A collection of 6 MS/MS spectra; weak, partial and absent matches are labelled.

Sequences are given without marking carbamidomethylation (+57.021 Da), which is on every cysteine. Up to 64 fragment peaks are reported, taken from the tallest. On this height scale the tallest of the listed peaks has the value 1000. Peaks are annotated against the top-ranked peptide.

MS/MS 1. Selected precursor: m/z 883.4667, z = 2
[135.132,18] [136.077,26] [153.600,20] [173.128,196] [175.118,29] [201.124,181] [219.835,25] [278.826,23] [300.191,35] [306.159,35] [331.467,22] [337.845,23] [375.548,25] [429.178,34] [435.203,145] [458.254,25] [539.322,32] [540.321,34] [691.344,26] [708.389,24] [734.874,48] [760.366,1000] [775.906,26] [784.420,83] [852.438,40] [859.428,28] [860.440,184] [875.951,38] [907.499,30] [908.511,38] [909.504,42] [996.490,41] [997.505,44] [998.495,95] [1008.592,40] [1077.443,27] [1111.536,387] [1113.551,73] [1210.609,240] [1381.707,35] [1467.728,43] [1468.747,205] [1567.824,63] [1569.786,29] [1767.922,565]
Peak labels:
173.128  a2
175.118  y1
201.124  b2
300.191  b3
306.159  y2
435.203  y3
539.322  b6-H2O
760.366  y6
859.428  y7
907.499  b9
996.490  y8
Best match: TVVSGLVNHVPIDEMR
How sure: 99%
Precursor mass error: -0.2 ppm
Matched intensity: 40%

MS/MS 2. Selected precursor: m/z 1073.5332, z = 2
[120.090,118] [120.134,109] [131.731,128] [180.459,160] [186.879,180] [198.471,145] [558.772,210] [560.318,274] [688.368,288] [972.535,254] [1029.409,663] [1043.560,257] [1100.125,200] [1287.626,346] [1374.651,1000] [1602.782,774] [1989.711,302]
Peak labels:
560.318  y5
688.368  y6
972.535  y9
1043.560  y10
1287.626  y12
1374.651  y13
1602.782  y15
Best match: ETLSIDLSDEAANVQSVAQR
How sure: 90%
Precursor mass error: -1.4 ppm
Matched intensity: 59%
Protein's organism: Trichoplusia ni

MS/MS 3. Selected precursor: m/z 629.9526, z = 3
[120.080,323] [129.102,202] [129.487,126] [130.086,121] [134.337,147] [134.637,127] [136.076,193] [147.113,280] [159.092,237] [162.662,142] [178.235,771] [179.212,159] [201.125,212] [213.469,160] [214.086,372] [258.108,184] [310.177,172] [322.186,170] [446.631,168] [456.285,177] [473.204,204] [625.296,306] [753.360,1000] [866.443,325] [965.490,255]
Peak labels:
120.080  imm(F)
129.102  y1-H2O
130.086  y1-NH3
136.076  imm(Y)
147.113  y1
159.092  imm(W)
258.108  internal QE
310.177  y2
473.204  b4
625.296  y4
753.360  y5
866.443  y6
Best match: QNTEFSDAEIQEWYK
How sure: 90%
Precursor mass error: +2.0 ppm
Matched intensity: 54%
Protein's organism: Spodoptera frugiperda

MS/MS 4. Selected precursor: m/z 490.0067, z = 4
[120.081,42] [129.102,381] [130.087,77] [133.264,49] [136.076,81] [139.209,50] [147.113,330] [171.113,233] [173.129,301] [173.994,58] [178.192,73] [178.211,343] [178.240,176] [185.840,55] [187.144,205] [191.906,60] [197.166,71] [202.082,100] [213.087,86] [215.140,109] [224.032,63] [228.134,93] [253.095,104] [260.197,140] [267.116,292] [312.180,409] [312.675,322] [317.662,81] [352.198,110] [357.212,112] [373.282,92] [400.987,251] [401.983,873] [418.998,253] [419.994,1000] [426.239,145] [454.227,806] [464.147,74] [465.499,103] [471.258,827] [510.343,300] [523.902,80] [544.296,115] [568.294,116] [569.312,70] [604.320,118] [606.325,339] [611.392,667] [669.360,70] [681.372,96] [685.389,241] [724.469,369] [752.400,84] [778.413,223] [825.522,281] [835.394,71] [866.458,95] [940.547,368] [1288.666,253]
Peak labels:
129.102  y1-H2O
130.087  y1-NH3
147.113  y1
187.144  y3++
260.197  y2
352.198  internal LTH
357.212  b3
373.282  y3
454.227  b4-NH3
464.147  internal SNM[+15.9949]D
471.258  b4
510.343  y4
544.296  y9++
611.392  y5
669.360  b6
724.469  y6
825.522  y7
940.547  y8
1288.666  y11
Best match: KLDNPTSNM[+15.9949]DTLTHLLK
How sure: 99%
Precursor mass error: -0.5 ppm
Matched intensity: 43%
Protein's organism: Trichoplusia ni

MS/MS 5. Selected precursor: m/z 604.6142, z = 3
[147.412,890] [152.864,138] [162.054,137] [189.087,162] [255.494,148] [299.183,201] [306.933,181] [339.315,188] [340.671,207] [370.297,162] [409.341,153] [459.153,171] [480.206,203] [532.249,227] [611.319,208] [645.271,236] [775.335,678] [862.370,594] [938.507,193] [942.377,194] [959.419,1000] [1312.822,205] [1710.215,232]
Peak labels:
532.249  y4
611.319  b6
775.335  y6
862.370  y7
959.419  y8
Best match: SPINQANAGPSNENQDR
How sure: 90%
Precursor mass error: +0.7 ppm
Matched intensity: 40%
Protein's organism: Trichoplusia ni

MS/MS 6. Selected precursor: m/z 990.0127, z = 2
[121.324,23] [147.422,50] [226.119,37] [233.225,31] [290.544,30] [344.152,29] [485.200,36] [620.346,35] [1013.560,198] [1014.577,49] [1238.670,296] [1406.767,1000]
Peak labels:
226.119  internal PQ
485.200  b5-NH3
1013.560  y9
1238.670  y11
1406.767  y13
Best match: TASNQAPAPQPVESLDVVR
How sure: 60%

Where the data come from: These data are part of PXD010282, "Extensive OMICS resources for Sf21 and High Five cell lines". Species in the dataset: Spodoptera frugiperda and Trichoplusia ni. For digestion, trypsin was used. Note that fragments of known charge are reported as if singly charged.